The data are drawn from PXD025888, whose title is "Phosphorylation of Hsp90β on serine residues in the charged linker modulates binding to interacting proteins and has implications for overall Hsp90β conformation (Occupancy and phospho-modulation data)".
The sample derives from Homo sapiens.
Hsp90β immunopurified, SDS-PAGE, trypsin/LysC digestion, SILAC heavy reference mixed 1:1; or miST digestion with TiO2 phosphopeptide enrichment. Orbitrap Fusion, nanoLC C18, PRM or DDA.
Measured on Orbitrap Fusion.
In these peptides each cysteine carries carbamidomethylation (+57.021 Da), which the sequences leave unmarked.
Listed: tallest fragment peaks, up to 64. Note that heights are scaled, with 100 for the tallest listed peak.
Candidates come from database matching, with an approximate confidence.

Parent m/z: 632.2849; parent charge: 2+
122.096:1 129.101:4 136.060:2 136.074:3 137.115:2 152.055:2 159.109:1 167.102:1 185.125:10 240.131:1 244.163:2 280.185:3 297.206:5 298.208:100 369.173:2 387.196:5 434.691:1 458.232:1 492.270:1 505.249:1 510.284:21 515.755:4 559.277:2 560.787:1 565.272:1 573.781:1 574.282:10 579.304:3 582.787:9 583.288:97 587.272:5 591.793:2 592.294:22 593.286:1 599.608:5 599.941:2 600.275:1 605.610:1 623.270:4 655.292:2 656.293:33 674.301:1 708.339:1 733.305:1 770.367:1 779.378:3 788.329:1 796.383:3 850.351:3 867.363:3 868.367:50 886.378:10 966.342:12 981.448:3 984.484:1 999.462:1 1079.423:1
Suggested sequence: YGR[+10.0083]AES[+79.9663]PDLR[+10.0083], probability 99%
Modified residues: a heavy SILAC label on R3, phosphorylation on S6 and a heavy SILAC label on R10 | Formula: C37[13C]12H79N8[15N]8O20P | Theoretical neutral mass: 1262.5560 Da | Intensity explained: 75% | Bonds covered: 6 of 9 | Protein match: Pre-mRNA 3'-end-processing factor FIP1 (FIP1L1, Q6UN15) | Residues: 299-308 | Species: Homo sapiens | Precursor neutral mass: 1262.555 Da | Residues whose order the peaks leave open: Y1-R3, P7-D8
Ions assigned: imm(Y) = 136.074, y1 = 185.125, y2 = 298.208, b3 = 387.196, b8-H3PO4^2 = 434.691, b4 = 458.232, y4-H2O = 492.270, y4 = 510.284, a5 = 559.277, y5-H3PO4 = 579.304, precursor-H3PO4^2 = 583.288, b5 = 587.272, precursor-H2O^2 = 623.270, b6-H3PO4 = 656.293, y6-H3PO4 = 708.339, y7-H3PO4 = 779.378, b8-H3PO4 = 868.367, b8 = 966.342, b9-H3PO4 = 981.448, b9 = 1079.423